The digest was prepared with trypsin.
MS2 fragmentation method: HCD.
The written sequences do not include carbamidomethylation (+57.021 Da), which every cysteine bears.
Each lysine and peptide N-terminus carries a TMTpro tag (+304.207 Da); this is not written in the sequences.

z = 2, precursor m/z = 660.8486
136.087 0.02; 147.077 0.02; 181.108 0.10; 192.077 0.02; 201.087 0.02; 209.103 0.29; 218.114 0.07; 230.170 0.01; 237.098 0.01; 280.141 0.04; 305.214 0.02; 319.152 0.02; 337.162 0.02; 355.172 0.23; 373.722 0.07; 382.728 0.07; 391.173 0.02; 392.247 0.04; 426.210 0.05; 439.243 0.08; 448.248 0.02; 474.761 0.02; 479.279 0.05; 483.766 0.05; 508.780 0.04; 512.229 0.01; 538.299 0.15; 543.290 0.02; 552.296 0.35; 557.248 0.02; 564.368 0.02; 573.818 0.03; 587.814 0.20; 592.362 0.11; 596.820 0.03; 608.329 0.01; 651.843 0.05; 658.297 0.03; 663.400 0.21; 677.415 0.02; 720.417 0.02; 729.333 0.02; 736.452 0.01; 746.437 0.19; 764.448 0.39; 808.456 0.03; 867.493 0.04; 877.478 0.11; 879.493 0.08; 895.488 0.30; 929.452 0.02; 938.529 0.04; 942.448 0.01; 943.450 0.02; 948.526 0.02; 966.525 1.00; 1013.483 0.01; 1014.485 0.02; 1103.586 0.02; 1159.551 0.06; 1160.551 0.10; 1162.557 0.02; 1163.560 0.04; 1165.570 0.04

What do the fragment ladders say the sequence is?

Precursor (2+) at m/z 660.8486: neutral mass 1319.683 Da.

The y-ion series, read from the C-terminus, with a start of 19.018 (water plus a proton):
y1 147.077: +128.059 = Q
y2 218.114: +71.037 = A
y3 355.172: +137.058 = H
y4 426.210: +71.038 = A
y5 557.248: +131.038 = M
y6 658.297: +101.049 = T
y7 729.333: +71.036 = A
y9 929.452: +200.119 = a gap consistent with L/I + S, or T + V
From the last y ion to the intact peptide (MH+): 391.24 = S with the terminal +304.21

Beginning at a proton (1.007), read the b ions from the N-terminus:
b1 392.247: +391.240 = S with the terminal +304.21
b2 479.279: +87.032 = S
b3 592.362: +113.083 = L/I
b4 663.400: +71.038 = A
b5 764.448: +101.048 = T
b6 895.488: +131.040 = M
b7 966.525: +71.037 = A
b8 1103.586: +137.061 = H
From the last b ion to the whole peptide (MH+, less water): 199.09 = a gap consistent with A + Q

The matching sequence is SSLATMAHAQ, which has a calculated mass of 1319.683 Da. Caveat: nothing in these steps tells L from I.

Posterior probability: 99%
Peak labels:
mz,ion
147.077,y(1)
218.114,y(2)
355.172,y(3)
426.210,y(4)
557.248,y(5)
658.297,y(6)
729.333,y(7)
929.452,y(9)
392.247,b(1)
479.279,b(2)
592.362,b(3)
663.400,b(4)
764.448,b(5)
895.488,b(6)
966.525,b(7)
1103.586,b(8)
552.296,b(8)++
587.814,b(9)++
201.087,y(2)-NH3
337.162,y(3)-H2O
746.437,b(5)-H2O
877.478,b(6)-H2O
543.290,b(8)-H2O++
564.368,a(3)
736.452,a(5)
867.493,a(6)
938.529,a(7)
651.843,parent-H2O++
181.108,internal AH-CO
209.103,internal AH
280.141,internal AHA
305.214,intact tag